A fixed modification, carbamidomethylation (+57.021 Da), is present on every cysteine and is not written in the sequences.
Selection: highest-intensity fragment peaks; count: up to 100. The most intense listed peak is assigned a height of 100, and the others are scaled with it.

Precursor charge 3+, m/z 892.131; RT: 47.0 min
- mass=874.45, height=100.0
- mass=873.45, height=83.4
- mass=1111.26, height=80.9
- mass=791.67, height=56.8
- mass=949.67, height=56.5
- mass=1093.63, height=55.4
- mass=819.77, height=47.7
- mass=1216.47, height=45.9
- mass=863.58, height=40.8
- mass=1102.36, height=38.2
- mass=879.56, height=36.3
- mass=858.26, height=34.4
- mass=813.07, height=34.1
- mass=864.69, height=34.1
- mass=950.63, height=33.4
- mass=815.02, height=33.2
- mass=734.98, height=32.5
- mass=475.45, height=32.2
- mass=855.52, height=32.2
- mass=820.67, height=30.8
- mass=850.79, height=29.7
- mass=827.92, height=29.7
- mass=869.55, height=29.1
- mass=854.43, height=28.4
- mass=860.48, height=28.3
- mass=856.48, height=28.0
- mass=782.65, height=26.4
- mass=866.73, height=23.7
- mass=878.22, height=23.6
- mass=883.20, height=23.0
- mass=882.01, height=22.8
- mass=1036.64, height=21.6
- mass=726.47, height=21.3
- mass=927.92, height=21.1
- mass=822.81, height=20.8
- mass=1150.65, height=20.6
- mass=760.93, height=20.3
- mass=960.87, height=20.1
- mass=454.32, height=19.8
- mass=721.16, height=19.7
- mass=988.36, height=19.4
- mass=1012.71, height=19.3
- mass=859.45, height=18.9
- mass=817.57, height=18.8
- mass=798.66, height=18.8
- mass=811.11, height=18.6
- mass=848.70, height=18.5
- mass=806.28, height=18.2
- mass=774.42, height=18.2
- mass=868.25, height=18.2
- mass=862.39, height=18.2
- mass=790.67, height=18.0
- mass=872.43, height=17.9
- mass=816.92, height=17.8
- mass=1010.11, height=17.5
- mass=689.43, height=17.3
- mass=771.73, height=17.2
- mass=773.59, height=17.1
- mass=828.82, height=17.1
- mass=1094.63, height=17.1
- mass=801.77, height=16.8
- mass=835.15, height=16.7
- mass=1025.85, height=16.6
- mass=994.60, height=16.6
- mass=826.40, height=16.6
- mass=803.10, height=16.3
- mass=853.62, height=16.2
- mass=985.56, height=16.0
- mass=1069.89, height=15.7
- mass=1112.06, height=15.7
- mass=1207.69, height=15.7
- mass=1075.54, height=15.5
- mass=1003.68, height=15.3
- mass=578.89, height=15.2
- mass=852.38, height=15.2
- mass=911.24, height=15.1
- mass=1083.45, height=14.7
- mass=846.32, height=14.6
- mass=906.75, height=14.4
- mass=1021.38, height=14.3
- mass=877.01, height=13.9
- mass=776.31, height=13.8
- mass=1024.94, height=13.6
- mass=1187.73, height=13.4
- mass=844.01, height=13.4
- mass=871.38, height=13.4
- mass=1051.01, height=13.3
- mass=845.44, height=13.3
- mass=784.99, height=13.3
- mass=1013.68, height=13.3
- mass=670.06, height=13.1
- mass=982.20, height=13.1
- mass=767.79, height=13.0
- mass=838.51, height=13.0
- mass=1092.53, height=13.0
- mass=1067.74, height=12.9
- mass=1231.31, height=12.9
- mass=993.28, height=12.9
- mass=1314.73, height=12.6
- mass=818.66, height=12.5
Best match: TIPYSDRLFEM(+15.99)VLGSPPDSVPLPK, 0.99
Modified residues: oxidation on M11
Share of listed intensity explained: 25%
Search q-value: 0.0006
Protein: MICOS complex subunit MIC60 (IMMT, F6R6Y0)
Residues: 78-101
Identified fragments: 454.32 is y4+ | 475.45 is b4+ or y9++ | 734.98 is b12++ | 791.67 is y15++ or b13++ | 819.77 is b14++ | 852.38 is y8+ | 863.58 is b15++ | 949.67 is y9+ | 950.63 is y9+ isotope | 960.87 is b17++ | 1036.64 is y10+ | 1093.63 is y11+ or b9+ | 1102.36 is b20-H2O++ | 1111.26 is b20++ | 1216.47 is b22++

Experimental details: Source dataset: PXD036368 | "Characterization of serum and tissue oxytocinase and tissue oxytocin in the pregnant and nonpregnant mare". Biological source: Equus caballus. Cleavage enzyme: trypsin. Instrument: Orbitrap Fusion. Fragments were measured at unit resolution, so match them within 0.5 m/z.